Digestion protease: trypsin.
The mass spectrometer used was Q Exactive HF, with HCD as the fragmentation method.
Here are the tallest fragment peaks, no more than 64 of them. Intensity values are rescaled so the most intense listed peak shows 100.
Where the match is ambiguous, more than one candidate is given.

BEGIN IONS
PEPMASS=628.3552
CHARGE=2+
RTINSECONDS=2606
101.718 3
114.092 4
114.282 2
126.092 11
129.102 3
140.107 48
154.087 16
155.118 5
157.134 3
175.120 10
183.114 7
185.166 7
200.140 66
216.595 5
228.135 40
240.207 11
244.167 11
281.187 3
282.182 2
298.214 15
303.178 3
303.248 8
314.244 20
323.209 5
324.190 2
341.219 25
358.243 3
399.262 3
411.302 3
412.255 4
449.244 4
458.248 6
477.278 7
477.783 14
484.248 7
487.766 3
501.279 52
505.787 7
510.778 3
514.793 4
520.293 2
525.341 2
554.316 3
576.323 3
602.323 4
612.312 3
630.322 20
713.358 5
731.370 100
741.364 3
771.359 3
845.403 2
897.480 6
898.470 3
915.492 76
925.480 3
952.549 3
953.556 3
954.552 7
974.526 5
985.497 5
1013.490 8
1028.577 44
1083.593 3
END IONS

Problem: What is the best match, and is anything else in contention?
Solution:
#1 NLLK[+56.0262]TEPTQR (confidence 90%)

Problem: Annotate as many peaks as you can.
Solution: 175.12 (y1), 200.14 (a2), 228.14 (b2), 298.21 (internal LK[+56.0262]), 303.18 (y2), 323.21 (b3-H2O), 324.19 (b3-NH3), 341.22 (b3), 399.26 (internal LK[+56.0262]T), 449.24 (y7-H2O++), 458.25 (y7++), 484.25 (y4-NH3), 501.28 (y4), 505.79 (y8-H2O++), 514.79 (y8++), 525.34 (b4), 612.31 (y5-H2O), 630.32 (y5), 713.36 (y6-H2O), 731.37 (y6), 897.48 (y7-H2O), 898.47 (y7-NH3), 915.49 (y7), 1028.58 (y8)